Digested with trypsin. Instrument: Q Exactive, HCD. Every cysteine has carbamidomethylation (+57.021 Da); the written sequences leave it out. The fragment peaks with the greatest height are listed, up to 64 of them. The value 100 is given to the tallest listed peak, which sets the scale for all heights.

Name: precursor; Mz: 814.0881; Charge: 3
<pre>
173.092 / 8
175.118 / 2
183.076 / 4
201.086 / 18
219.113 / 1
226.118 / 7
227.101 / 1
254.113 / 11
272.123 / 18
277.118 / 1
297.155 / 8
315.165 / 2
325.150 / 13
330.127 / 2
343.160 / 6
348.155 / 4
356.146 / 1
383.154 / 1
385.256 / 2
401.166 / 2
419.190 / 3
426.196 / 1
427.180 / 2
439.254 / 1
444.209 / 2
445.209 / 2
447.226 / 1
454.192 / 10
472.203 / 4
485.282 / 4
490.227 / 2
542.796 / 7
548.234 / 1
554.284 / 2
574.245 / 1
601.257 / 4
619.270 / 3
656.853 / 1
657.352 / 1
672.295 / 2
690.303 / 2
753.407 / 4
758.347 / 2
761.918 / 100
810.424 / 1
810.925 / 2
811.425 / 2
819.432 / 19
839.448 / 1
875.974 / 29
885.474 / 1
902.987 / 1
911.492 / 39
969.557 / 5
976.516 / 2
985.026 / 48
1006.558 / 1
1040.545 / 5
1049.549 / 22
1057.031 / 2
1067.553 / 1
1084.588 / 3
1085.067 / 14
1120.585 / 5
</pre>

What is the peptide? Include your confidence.
EAAAEFALDPLLDDLSNNRPLR
P(correct): 99%
Close rivals: none in contention

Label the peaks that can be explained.
a2 = 173.092; y1 = 175.118; b2-18 = 183.076; b2 = 201.086; int(FA) = 219.113; b3-18 = 254.113; b3 = 272.123; int(EF) = 277.118; a4 = 315.165; b4-18 = 325.150; b4 = 343.160; int(AEF) = 348.155; y3 = 385.256; int(AAEF) = 419.190; int(LDPL) = 439.254; a5 = 444.209; int(FALD) = 447.226; b5-18 = 454.192; b5 = 472.203; y8^2 = 485.282; y9^2 = 542.796; int(PLLDD) = 554.284; b6-18 = 601.257; b6 = 619.270; y11^2 = 656.853; y11^2 iso1 = 657.352; b7-18 = 672.295; b7 = 690.303; y13-17^2 = 753.407; y13^2 = 761.918; y14-18^2 = 810.424; y14-17^2 = 810.925; y14-17^2 iso1 = 811.425; y14^2 = 819.432; y7-17 = 839.448; y15^2 = 875.974; y16-17^2 = 902.987; y16^2 = 911.492; y8 = 969.557; y17-17^2 = 976.516; y17^2 = 985.026; y18-18^2 = 1040.545; y18^2 = 1049.549; y9-17 = 1067.553; y9 = 1084.588; y19^2 = 1085.067; y20^2 = 1120.585

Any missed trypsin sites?
No site was missed.